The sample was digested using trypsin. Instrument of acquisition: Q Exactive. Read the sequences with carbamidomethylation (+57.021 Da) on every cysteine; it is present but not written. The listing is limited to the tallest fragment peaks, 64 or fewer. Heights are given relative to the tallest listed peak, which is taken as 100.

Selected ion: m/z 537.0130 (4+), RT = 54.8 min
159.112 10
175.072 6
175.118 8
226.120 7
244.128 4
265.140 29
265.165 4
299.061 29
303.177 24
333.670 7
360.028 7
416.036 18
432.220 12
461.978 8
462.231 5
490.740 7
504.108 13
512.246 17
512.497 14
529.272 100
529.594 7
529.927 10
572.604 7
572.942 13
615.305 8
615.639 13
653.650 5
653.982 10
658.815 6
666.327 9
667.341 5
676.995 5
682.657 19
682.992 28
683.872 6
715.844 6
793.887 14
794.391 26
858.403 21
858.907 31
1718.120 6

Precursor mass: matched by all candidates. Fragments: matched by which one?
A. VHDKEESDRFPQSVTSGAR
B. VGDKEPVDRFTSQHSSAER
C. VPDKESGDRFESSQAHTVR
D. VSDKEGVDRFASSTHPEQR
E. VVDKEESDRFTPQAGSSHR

D, namely VSDKEGVDRFASSTHPEQR. The matched b and y ions number 3 for A, 5 for B, 2 for C, 15 for D and 2 for E.

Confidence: confident, 99%
Annotated peaks: 175.118 y1, 303.177 y2, 432.220 y3, 529.272 y4, 265.140 y4++, 666.327 y5, 333.670 y5++, 715.844 y12++, 793.887 y14++, 529.594 y14+++, 858.403 y15++, 572.604 y15+++, 615.305 y16+++, 653.650 y17+++, 682.657 y18+++, 512.246 y4-NH3, 159.112 a2, 175.072 internal-SS, 244.128 internal-DK, 529.927 y14+++ iso1, 572.942 y15+++ iso1, 615.639 y16+++ iso1, 653.982 y17+++ iso1, 682.992 y18+++ iso1, 794.391 y14++ iso1, 858.907 y15++ iso1